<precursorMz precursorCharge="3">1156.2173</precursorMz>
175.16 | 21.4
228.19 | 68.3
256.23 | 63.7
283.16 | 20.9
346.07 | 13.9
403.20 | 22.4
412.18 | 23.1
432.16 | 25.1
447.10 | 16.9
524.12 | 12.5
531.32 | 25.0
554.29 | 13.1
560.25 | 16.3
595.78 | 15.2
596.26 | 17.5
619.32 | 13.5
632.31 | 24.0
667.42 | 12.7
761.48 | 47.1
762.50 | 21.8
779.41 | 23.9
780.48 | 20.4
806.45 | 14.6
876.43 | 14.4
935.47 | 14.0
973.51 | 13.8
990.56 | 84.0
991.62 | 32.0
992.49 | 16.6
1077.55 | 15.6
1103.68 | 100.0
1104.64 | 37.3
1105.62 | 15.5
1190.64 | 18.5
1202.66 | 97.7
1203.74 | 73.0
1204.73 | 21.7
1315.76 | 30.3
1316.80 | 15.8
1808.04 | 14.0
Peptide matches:
1. (cam)-VVFTDC(cam)PGQEAALLTDDDFIVLNDETVQER [likely]
2. VVFTD(cam)C(cam)PGQEAALLTDDDFIVLNDETVQER [unlikely]
The site of the modification is ambiguous.
Annotated peaks, taking the likeliest candidate:
175.16 | 21.4 <y1>
228.19 | 68.3 <a2>
256.23 | 63.7 <b2>
283.16 | 20.9 <?>
346.07 | 13.9 <?>
403.20 | 22.4 <b3>
412.18 | 23.1 <?>
432.16 | 25.1 <y3>
447.10 | 16.9 <?>
524.12 | 12.5 <?>
531.32 | 25.0 <y4>
554.29 | 13.1 <?>
560.25 | 16.3 <?>
595.78 | 15.2 <b10^2>
596.26 | 17.5 <?>
619.32 | 13.5 <b5>
632.31 | 24.0 <y5>
667.42 | 12.7 <?>
761.48 | 47.1 <y6>
762.50 | 21.8 <y6 iso1>
779.41 | 23.9 <b6>
780.48 | 20.4 <?>
806.45 | 14.6 <?>
876.43 | 14.4 <y7 or b7>
935.47 | 14.0 <?>
973.51 | 13.8 <y8-NH3>
990.56 | 84.0 <y8>
991.62 | 32.0 <y8 iso1>
992.49 | 16.6 <?>
1077.55 | 15.6 <?>
1103.68 | 100.0 <y9 or y19^2>
1104.64 | 37.3 <?>
1105.62 | 15.5 <?>
1190.64 | 18.5 <b10>
1202.66 | 97.7 <y10>
1203.74 | 73.0 <?>
1204.73 | 21.7 <?>
1315.76 | 30.3 <y11>
1316.80 | 15.8 <y11 iso1>
1808.04 | 14.0 <y15>

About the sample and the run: Digestion: trypsin. Fragmentation was done with HCD. Fragment masses are of low resolution, good to about 0.5 m/z.